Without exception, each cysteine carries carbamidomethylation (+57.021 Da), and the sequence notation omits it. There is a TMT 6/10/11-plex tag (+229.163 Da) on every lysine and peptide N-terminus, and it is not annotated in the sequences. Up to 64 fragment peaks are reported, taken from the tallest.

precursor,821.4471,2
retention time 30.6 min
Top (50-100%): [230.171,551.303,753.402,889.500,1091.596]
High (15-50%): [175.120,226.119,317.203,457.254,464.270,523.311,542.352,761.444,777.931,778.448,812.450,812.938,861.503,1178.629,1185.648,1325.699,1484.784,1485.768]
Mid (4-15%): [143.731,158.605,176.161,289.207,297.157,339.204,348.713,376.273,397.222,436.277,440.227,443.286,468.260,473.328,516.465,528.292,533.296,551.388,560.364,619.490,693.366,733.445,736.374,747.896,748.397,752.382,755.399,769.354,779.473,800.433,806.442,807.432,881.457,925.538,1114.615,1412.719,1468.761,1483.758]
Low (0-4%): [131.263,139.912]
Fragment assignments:
mz,ion
175.120,y1
226.119,int. QP
230.171,tag ion
289.207,a1
297.157,int. APQ
317.203,b1
339.204,int. PLQ
436.277,a2
440.227,y4-17
457.254,y4
464.270,b2
523.311,a3
528.292,y5
533.296,b3-18
551.303,b3
733.445,a5
736.374,y8-17
753.402,y8
761.444,b5
812.450,precursor-18^2+
812.938,precursor-17^2+
861.503,a6
881.457,y9
889.500,b6
1091.596,y11
1114.615,b9
1178.629,y12
1185.648,b10
1325.699,y13
Top candidate: SFSPLQPGAAPQGR (high)
Elemental formula: C70[13C]4H117N20[15N]O21 | Theoretical neutral mass: 1640.8837 Da | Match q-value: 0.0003 | Source protein: Autophagy-related protein 9A (Atg9a, Q68FE2) | Residues: 654-667 | Neutral mass: 1640.880 Da | Order not fixed by the main ion series: P4-L5, P7-A9, P11-G13

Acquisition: The material is from Mus musculus. Experimental condition: material: brain; tmt mix: wobbler and wild type; fraction: 12. Enzymatic digestion was performed using trypsin. The experiment used Q Exactive as its mass spectrometer.